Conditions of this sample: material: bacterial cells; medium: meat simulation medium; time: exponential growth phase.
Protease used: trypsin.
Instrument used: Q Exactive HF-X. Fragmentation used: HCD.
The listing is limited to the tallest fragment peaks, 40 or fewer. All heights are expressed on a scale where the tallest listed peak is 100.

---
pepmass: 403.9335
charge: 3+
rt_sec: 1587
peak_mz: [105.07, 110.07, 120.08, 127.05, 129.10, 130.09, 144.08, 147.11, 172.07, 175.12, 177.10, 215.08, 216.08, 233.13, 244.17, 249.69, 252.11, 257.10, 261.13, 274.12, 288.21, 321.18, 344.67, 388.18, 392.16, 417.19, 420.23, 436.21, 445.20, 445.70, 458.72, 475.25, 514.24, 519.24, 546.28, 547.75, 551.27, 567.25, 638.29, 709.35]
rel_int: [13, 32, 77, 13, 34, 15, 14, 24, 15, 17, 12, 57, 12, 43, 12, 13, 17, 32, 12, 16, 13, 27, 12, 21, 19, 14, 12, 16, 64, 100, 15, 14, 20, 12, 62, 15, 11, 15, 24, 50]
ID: KKGLVIQQAPK
Assignment confidence: 90%
Competing matches: none
Mods: none
Elemental formula: C55H100N16O14
Error: +15.0 ppm
Explained intensity: 8%
Bonds covered: 3 of 10
Precursor neutral mass: 1208.779 Da
Residues the ladder does not order: G3-A9
Ions assigned: b2++ = 129.10, y1 = 147.11, y1-NH3 = 130.09, y2 = 244.17